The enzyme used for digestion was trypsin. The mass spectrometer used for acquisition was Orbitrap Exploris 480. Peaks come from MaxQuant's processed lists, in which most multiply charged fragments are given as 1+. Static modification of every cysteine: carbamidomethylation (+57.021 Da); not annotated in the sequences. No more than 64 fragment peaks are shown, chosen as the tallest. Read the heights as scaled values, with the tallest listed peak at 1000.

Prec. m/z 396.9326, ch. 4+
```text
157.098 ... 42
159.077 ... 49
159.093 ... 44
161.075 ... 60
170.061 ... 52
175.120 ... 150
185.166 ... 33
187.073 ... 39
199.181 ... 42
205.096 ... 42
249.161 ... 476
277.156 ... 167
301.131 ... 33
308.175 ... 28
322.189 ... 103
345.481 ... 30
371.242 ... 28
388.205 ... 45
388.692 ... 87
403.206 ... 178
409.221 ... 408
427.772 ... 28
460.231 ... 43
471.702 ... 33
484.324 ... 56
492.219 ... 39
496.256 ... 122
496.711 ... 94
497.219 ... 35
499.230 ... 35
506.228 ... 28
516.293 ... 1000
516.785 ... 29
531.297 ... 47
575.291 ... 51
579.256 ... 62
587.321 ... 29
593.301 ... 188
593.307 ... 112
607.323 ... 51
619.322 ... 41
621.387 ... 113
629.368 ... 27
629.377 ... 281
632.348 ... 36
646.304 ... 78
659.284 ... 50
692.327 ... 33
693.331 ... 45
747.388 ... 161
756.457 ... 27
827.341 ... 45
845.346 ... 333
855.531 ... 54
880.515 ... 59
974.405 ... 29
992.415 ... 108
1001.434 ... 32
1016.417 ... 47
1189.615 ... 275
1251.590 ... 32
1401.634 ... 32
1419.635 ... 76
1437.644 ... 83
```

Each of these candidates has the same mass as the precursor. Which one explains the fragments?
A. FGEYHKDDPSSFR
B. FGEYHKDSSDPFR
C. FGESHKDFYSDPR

Option A. Matches (b and y ions) = 10 for A, 5 for B and 4 for C.

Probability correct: 99%
Peaks accounted for:
409.221 → y3+
175.120 → y1+
496.256 → y4+
593.307 → y5+
992.415 → b8+
322.189 → y2+
496.711 → b8++
1437.644 → y12+
1419.635 → y12-H2O+
575.291 → y5-H2O+
205.096 → b2+
1251.590 → y10+
974.405 → b8-H2O+